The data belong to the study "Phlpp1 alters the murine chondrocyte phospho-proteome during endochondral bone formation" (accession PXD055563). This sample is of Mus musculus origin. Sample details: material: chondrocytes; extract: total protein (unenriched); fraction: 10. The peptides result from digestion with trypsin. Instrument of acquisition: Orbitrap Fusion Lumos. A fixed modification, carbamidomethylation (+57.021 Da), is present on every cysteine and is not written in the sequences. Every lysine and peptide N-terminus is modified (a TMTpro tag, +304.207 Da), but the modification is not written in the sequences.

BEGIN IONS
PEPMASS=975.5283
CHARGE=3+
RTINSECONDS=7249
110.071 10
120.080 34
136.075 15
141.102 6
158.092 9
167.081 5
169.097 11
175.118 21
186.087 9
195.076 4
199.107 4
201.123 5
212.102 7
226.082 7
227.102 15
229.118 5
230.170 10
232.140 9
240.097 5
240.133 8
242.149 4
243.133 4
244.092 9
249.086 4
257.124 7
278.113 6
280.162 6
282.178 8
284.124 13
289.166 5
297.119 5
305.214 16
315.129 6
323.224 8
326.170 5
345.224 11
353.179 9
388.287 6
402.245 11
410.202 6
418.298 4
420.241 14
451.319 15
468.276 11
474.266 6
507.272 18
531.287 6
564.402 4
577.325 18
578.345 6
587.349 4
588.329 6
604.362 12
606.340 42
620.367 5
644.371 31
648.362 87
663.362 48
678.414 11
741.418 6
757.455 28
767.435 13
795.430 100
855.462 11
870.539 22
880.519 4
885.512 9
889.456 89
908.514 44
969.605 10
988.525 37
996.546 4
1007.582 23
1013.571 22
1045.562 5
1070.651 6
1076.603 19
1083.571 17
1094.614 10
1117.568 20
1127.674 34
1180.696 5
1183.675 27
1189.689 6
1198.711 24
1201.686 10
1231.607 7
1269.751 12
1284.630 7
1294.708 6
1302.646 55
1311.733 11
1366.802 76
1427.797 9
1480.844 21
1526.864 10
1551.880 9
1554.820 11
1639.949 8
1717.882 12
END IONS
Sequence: GSQAFLVSIYNEQGIQQLGLELGR (0.99)
Modified residues: only the fixed ones
Elemental formula: C124[13C]7H211N33[15N]2O40
Error: -3.3 ppm
Matched intensity: 40%
Bonds covered: 19 of 23
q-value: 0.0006
Protein match: Collagen alpha-1(V) chain (Col5a1, O88207)
What each peak is: F immonium at 120.080; Y immonium at 136.075; y1-NH3+ at 158.092; y1+ at 175.118; y2+ at 232.140; internal EQG-H2O at 297.119; tag ion at 305.214; internal EQG at 315.129; y3+ at 345.224; y4+ at 474.266; b3+ at 577.325; y5+ at 587.349; a4+ at 620.367; y6+ at 644.371; b4+ at 648.362; y7+ at 757.455; a5+ at 767.435; b5+ at 795.430; a6+ at 880.519; y8+ at 885.512; b6+ at 908.514; y9-NH3+ at 996.546; b7+ at 1007.582; y9+ at 1013.571; b8-H2O+ at 1076.603; b8+ at 1094.614; y11+ at 1183.675; b9-H2O+ at 1189.689; y12-NH3+ at 1294.708; y12+ at 1311.733; y14+ at 1554.820; y15+ at 1717.882